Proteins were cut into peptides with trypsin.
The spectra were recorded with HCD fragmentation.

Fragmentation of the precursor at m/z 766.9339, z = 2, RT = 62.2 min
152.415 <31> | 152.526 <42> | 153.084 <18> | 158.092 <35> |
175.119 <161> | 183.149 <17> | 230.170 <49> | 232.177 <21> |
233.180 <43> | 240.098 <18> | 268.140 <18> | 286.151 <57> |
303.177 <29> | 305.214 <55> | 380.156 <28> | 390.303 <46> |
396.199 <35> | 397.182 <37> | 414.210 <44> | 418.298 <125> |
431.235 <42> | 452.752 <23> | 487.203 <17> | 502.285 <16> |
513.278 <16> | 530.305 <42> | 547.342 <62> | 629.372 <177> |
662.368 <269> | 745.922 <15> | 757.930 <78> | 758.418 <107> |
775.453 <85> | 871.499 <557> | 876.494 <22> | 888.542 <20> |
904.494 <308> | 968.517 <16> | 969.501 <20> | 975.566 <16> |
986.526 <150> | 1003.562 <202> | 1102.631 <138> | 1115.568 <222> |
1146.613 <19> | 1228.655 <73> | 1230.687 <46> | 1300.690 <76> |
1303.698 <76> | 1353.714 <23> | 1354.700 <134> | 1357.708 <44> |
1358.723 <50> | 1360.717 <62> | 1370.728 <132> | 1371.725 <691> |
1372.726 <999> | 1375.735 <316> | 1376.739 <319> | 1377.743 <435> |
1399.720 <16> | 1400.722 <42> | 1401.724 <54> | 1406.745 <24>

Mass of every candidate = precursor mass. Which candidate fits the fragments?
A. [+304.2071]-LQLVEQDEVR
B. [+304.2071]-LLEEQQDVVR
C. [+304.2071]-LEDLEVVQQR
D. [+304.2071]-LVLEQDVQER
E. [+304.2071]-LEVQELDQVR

[+304.2071]-LEDLEVVQQR, labeled C. The matched b and y ions number 4 for A, 4 for B, 17 for C, 4 for D and 6 for E.

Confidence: 0.99
Fragment assignments: [(158.092, "y1-NH3"), (175.119, "y1"), (286.151, "y2-NH3"), (303.177, "y2"), (305.214, "cleaved tag"), (390.303, "a1"), (414.210, "y3-NH3"), (418.298, "b1"), (431.235, "y3"), (487.203, "int(EDLE)"), (513.278, "y4-NH3"), (530.305, "y4"), (547.342, "b2"), (629.372, "y5"), (662.368, "b3"), (757.930, "p-H2O++"), (758.418, "y6"), (775.453, "b4"), (871.499, "y7"), (876.494, "a5"), (904.494, "b5"), (968.517, "y8-H2O"), (969.501, "y8-NH3"), (975.566, "a6"), (986.526, "y8"), (1003.562, "b6"), (1102.631, "b7"), (1115.568, "y9"), (1230.687, "b8")]